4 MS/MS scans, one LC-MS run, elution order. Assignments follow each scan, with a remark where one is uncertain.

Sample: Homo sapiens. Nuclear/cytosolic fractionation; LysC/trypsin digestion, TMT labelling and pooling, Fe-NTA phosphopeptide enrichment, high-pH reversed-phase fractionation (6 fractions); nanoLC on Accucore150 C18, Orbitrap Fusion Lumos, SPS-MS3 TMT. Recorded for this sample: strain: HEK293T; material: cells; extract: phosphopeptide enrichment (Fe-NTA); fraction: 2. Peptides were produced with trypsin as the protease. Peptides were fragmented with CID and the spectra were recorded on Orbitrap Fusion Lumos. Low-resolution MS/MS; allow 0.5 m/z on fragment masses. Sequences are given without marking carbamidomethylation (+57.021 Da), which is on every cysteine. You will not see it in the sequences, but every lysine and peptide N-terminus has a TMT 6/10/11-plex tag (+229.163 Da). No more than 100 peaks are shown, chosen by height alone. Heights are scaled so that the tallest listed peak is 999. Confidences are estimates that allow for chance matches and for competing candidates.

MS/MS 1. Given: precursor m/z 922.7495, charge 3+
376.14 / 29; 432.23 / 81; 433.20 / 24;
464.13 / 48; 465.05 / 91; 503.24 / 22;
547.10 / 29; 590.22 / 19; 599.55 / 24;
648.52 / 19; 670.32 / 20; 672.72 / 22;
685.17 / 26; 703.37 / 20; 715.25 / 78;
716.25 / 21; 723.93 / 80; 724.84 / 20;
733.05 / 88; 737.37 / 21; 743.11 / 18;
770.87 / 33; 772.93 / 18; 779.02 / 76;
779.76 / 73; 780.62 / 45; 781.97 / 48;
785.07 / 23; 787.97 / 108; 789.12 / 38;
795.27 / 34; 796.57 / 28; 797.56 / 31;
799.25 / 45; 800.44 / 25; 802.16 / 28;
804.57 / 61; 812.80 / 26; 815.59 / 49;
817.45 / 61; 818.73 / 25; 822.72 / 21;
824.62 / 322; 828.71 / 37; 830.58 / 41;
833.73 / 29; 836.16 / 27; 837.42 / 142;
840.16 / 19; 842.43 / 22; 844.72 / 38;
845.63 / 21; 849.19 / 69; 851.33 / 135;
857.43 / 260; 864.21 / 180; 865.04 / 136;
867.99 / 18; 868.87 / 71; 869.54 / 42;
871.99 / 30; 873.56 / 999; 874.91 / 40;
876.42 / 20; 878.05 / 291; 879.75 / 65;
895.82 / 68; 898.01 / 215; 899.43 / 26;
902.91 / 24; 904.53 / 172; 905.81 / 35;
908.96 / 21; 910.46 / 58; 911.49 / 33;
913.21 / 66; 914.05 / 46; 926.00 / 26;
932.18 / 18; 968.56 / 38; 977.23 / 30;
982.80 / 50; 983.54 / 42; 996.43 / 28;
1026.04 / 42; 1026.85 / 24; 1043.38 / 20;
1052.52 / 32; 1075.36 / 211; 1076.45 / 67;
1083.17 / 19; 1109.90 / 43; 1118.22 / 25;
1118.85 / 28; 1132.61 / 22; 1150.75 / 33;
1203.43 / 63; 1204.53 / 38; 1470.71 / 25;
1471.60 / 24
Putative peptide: SDAPDSTGDQPGLHQDNSS(ph)NGK with an M+1 precursor (prob. 0.50); else SDAPDSTGDQPGLHQDNS(ph)SNGK with an M+1 precursor (prob. 0.45)
Assignments under the best match: 376.14 = y1+ | 432.23 = b2+ | 503.24 = b3+ | 703.37 = y5-H3PO4+ | 715.25 = b5+ | 716.25 = b5+ iso1 | 733.05 = y12-H3PO4++ or y11++ | 781.97 = y12++ | 802.16 = b6+ | 817.45 = y6-H3PO4+ | 1075.36 = b9+ | 1076.45 = b9+ iso1 | 1203.43 = b10+ | 1204.53 = b10+ iso1 | 1470.71 = b13+ | 1471.60 = b13+ iso1

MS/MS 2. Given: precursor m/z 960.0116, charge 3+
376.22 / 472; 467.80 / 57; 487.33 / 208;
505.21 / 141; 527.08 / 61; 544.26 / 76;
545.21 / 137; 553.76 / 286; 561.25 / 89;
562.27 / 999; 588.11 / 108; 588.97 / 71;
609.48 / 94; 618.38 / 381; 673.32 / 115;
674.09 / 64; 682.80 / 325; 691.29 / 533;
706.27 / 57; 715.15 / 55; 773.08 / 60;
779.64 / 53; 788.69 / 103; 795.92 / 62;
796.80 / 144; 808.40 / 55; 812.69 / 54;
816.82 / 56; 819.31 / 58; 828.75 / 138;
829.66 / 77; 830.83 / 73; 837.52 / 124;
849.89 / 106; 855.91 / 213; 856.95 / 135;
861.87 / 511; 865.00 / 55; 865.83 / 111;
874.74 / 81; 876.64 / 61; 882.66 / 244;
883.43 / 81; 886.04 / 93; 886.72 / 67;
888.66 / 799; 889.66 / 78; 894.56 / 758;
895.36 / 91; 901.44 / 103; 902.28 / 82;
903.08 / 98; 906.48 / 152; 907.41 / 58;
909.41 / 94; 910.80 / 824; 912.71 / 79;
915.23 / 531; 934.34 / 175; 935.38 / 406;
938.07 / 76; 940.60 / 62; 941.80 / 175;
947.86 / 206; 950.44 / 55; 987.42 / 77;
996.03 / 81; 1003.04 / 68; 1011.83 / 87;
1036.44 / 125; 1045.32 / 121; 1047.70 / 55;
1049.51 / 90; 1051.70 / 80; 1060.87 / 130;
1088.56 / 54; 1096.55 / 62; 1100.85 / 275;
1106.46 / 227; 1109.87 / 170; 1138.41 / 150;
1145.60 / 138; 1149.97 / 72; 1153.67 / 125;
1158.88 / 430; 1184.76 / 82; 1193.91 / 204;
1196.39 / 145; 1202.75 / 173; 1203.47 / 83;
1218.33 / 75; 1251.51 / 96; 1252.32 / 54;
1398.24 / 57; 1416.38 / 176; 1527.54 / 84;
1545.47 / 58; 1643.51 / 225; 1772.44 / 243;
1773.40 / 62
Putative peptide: TGVTS(ph)T(ph)S(ph)DS(ph)EEEGDDQEGEK (prob. 0.50); else TGVT(ph)S(ph)TS(ph)DS(ph)EEEGDDQEGEK (prob. 0.15); else TGVT(ph)S(ph)T(ph)SDS(ph)EEEGDDQEGEK (prob. 0.15); else TGVT(ph)ST(ph)S(ph)DS(ph)EEEGDDQEGEK (prob. 0.05)
Assignments under the best match: 376.22 = y1+ | 467.80 = y6++ | 487.33 = b3+ | 505.21 = y2+ | 544.26 = y3-H2O+ | 545.21 = y3-NH3+ | 553.76 = y8++ | 562.27 = y3+ | 618.38 = y9++ | 673.32 = y4-H2O+ | 682.80 = y10++ | 691.29 = y4+ | 819.31 = y5+ | 886.72 = b12++ | 888.66 = y13++ | 915.23 = b13++ | 934.34 = y6+ | 1045.32 = b16-H3PO4++ | 1049.51 = y7+ | 1106.46 = y8+ | 1109.87 = b17-H3PO4++ | 1138.41 = b18-H3PO4++ | 1149.97 = b17-H2O++ | 1158.88 = b17++ | 1196.39 = y17++ | 1202.75 = b19-H3PO4++ | 1218.33 = b8+ | 1416.38 = b10-H3PO4+ | 1545.47 = b11-H3PO4+ | 1643.51 = b11+ | 1772.44 = b12+ | 1773.40 = b12+ iso1

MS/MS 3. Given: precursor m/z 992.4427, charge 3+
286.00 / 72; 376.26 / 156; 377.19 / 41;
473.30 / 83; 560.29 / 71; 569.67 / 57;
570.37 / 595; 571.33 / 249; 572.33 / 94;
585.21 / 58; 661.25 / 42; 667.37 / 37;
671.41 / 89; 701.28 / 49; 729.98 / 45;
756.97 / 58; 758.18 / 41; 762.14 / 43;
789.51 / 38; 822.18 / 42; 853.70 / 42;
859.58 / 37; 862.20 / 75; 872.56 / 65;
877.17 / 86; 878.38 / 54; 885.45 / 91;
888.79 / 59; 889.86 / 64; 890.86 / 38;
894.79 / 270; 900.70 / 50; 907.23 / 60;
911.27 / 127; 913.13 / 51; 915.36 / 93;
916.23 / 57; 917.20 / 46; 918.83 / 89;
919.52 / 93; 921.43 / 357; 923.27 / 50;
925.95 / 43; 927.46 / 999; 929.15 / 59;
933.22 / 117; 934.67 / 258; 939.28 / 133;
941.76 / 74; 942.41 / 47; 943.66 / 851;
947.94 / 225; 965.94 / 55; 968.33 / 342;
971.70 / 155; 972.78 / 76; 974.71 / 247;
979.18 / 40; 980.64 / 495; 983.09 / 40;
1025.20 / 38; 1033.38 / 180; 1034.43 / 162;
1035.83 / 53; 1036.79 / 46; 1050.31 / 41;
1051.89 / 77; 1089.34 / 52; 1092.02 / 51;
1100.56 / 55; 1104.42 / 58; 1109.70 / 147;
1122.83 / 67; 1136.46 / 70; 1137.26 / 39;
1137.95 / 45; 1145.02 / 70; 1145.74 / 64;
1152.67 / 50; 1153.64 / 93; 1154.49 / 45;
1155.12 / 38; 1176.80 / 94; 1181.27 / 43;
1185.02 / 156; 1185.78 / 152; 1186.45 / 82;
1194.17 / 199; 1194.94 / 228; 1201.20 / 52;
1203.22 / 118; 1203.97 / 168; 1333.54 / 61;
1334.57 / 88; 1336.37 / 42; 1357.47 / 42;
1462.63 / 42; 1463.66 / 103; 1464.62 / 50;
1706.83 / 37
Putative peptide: QDTSSEGVSNVEDQNDS(ph)DSTPPK with an M+1 precursor (prob. 0.30); else QDTSSEGVSN(deam)VEDQNDS(ph)DSTPPK (prob. 0.25); else QDTSSEGVSNVEDQN(deam)DS(ph)DSTPPK (prob. 0.20); else QDTSSEGVSNVEDQ(deam)NDS(ph)DSTPPK (prob. 0.15)
Assignments under the best match: 376.26 = y1+ | 377.19 = y1+ iso1 | 473.30 = y2+ or b2+ | 570.37 = y3+ | 571.33 = y3+ iso1 | 661.25 = b4+ | 667.37 = b11++ | 671.41 = y4+ | 756.97 = y11++ | 789.51 = b13++ | 822.18 = y13-H3PO4++ | 877.17 = b6+ | 918.83 = y14-H2O++ | 927.46 = y14++ | 942.41 = y7-H3PO4+ | 968.33 = b16++ | 971.70 = y15++ | 1033.38 = b8+ | 1194.17 = b20-H2O++ | 1201.20 = y20++ | 1333.54 = b11+ | 1462.63 = b12+

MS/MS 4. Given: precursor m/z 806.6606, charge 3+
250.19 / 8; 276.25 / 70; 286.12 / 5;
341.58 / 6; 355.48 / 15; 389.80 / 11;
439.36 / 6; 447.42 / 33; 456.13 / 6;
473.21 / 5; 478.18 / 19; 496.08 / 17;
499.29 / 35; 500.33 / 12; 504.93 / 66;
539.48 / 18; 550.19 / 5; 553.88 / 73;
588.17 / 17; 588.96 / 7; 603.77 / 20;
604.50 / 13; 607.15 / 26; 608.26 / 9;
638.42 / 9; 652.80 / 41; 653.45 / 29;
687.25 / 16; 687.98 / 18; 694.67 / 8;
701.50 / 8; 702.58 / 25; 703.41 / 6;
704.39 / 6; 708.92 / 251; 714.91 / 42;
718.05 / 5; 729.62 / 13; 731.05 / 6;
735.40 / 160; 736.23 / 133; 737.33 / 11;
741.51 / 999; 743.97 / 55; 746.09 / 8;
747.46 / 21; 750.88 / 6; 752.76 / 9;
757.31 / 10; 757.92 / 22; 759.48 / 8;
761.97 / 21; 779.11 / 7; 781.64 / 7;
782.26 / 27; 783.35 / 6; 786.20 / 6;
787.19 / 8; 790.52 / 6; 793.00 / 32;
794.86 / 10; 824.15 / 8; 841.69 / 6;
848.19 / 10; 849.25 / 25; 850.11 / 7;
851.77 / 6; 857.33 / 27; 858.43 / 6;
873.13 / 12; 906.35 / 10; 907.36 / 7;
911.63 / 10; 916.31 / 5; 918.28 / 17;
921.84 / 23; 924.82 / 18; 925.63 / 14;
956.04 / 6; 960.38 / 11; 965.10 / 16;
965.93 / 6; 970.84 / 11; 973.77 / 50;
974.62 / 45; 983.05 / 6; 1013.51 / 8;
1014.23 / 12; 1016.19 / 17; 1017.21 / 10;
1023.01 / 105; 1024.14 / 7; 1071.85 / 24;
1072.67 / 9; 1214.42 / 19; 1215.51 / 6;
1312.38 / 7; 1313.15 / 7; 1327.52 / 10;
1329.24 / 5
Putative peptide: LRPIS(ph)DDS(ph)ES(ph)IEESDTR (prob. 0.95)
Mods: phosphorylation on S5, phosphorylation on S8 and phosphorylation on S10; Error: -1.7 ppm; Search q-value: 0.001
Assignments: 276.25 = y2+ | 447.42 = b6-H3PO4++ | 499.29 = b2+ | 500.33 = b2+ iso1 | 504.93 = b7-H3PO4++ | 553.88 = b7++ | 607.15 = y5+ | 608.26 = y5+ iso1 | 652.80 = b9-H3PO4++ | 793.00 = b11-H3PO4++ | 849.25 = y7+ | 850.11 = y7+ iso1 | 857.33 = b12-H3PO4++ | 921.84 = b13-H3PO4++ | 1023.01 = b15-H3PO4++ | 1071.85 = b15++